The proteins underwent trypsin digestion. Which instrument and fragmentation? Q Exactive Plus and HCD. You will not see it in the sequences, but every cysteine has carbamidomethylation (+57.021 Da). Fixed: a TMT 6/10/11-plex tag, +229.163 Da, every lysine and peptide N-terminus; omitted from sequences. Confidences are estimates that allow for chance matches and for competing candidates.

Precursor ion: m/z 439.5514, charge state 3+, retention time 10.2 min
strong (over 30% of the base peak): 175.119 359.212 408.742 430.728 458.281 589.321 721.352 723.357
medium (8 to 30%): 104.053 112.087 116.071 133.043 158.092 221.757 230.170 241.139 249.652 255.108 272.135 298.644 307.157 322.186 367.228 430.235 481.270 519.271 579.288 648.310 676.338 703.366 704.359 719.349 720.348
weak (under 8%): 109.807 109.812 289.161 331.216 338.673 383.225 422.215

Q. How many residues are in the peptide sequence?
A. It has 9 residues.

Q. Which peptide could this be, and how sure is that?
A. HNCPGAEFR
Certainty: 99%

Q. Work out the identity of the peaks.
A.
y1 175.119
y2 322.186
y5 579.288
y6 676.338
y6^2 338.673
b1 367.228
b2 481.270
b2^2 241.139
y1-17 158.092
b4-18 720.348
imm. R-17 112.087
imm. C(cam) 133.043
cleaved tag 230.170

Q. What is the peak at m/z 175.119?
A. That's y1 at m/z 175.119, in other words the last residue (R), charge 1+.

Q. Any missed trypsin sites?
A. No, none.